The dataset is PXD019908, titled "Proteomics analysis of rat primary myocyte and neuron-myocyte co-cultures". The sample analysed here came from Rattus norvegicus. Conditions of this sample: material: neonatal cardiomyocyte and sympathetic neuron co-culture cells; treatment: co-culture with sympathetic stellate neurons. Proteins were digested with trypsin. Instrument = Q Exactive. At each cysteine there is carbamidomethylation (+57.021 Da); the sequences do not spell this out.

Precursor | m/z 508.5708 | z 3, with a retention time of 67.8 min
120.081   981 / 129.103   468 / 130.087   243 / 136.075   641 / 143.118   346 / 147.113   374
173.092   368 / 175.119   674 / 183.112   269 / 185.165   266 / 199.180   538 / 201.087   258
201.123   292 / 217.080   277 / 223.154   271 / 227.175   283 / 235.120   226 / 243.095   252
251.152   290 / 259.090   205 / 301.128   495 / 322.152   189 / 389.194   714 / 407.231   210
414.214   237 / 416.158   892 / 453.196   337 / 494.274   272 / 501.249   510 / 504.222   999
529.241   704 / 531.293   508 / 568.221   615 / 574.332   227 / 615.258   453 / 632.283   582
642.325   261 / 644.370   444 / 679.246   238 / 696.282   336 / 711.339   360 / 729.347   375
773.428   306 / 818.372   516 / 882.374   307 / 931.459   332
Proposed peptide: LDYHISVQDMM[Oxidation]R (confidence 75%); else LDYHISVQDM[Oxidation]MR (confidence 25%)
These differ only in where the modification sits.
Neutral mass: 1522.691 Da
Explained peaks, taking the likeliest candidate: y4-CH4SO at 504.222 | DYH internal at 416.158 | y3-CH4SO at 389.194 | b4 at 529.241 | y1 at 175.119 | imm(Y) at 136.075 | y4 at 568.221 | y5-CH4SO at 632.283 | a4 at 501.249 | b6 at 729.347 | b6-H2O at 711.339 | y3 at 453.196 | y5 at 696.282 | y8-CH4SO at 931.459 | y7 at 882.374 | a2 at 201.123 | b5 at 642.325 | y5-NH3 at 679.246 | YHI internal at 414.214 | y2 at 322.152